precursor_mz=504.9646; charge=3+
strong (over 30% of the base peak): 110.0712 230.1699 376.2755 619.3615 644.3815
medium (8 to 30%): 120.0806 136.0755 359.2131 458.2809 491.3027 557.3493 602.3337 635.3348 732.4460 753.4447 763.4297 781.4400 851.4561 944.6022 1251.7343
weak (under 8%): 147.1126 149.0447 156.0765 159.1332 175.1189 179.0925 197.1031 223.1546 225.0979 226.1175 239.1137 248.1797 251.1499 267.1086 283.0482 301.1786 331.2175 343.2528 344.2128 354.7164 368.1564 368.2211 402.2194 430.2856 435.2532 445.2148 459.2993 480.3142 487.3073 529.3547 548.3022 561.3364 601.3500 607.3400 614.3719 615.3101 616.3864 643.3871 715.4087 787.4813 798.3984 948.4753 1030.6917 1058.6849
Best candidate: (tmt)-Q(deam)VVSHLQDK(tmt)
Match confidence: 99%
Close rivals: none
Precursor mass error: +0.4 ppm; Bonds covered: 8 of 8
Annotated peaks: Imm-H at 110.07, internal SH-CO at 197.10, internal HL-CO at 223.15, internal SH at 225.10, tag ion at 230.17, internal HL at 251.15, y3-H2O++ at 301.18, a1 at 331.22, b1 at 359.21, y1 at 376.28, a2 at 430.29, y5++ at 435.25, b2 at 458.28, y2 at 491.30, a3 at 529.35, b3 at 557.35, y3-H2O at 601.35, y3-NH3 at 602.33, a4 at 616.39, y3 at 619.36, b4 at 644.38, y4 at 732.45, a5 at 753.44, b5-H2O at 763.43, b5 at 781.44

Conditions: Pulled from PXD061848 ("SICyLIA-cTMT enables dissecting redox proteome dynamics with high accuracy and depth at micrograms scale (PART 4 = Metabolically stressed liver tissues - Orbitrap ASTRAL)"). Species: Mus musculus. Liver lysed in SDS buffer with light iodoacetamide, DTT reduction and heavy iodoacetamide alkylation, TCA precipitation, Lys-C/trypsin digestion, TMT10plex labelling, high-pH reverse-phase fractionation into 7 fractions, nanoLC-MS/MS on Orbitrap Astral. The digest was prepared with trypsin. Instrument | Orbitrap Astral. Where isotope peaks gave a fragment's charge, it was converted to its singly charged m/z.